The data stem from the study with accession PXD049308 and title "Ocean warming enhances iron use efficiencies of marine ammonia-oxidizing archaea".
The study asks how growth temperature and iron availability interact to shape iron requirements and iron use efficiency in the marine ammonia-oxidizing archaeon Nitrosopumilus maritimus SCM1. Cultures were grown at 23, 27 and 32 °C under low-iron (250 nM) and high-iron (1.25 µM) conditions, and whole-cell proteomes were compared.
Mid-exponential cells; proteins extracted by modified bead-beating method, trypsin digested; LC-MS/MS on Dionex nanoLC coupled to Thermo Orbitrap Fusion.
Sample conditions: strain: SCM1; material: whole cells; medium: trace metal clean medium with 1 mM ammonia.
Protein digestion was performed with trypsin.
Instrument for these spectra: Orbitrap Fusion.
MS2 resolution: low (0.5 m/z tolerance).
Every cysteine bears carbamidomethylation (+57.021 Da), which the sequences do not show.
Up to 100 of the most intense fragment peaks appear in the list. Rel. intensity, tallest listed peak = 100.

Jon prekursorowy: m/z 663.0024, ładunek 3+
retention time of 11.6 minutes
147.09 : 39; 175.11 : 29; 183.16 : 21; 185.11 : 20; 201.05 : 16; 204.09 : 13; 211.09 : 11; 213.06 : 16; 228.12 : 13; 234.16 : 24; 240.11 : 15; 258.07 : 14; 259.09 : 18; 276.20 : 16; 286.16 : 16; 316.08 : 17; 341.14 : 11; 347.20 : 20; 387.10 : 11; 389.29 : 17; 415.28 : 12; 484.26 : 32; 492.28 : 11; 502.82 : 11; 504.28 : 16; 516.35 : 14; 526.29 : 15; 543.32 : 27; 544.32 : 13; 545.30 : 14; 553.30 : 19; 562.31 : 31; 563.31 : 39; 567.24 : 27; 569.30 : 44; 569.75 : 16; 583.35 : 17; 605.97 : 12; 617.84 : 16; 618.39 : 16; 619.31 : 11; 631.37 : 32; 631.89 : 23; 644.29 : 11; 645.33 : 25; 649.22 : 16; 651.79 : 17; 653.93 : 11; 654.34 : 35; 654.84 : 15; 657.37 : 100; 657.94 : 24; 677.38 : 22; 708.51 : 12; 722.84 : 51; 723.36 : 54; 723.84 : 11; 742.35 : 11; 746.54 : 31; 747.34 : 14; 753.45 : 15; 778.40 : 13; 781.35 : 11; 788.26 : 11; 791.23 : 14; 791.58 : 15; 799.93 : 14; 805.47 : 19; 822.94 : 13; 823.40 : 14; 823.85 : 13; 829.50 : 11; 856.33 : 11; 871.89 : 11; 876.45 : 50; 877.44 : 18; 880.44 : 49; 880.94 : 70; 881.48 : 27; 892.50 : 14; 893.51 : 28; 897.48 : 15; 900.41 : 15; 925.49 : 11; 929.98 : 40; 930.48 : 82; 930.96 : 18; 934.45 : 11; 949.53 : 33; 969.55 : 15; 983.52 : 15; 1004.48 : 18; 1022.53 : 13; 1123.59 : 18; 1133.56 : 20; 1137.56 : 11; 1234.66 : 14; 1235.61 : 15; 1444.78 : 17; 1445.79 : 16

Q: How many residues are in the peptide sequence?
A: 17 residues.

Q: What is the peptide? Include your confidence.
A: KVDAEPLTEKEQDDLEK [0.99]

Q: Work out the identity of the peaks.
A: 147.09: y1 | 228.12: b2 | 276.20: y2 | 389.29: y3 | 492.28: b9++ | 502.82: y8++ | 504.28: y4 | 526.29: b5-NH3 | 543.32: b5 | 544.32: b5 isotope | 567.24: y9++ | 617.84: y10++ | 657.37: prec-H2O+++ | 723.36: y12++ | 742.35: b13++ | 753.45: b7 | 799.93: b14++ | 822.94: y14++ | 876.45: y7 | 877.44: y7 isotope | 880.44: y15++ | 929.98: y16++ | 983.52: b9 | 1004.48: y8 | 1133.56: y9 | 1234.66: y10 | 1444.78: y12 | 1445.79: y12 isotope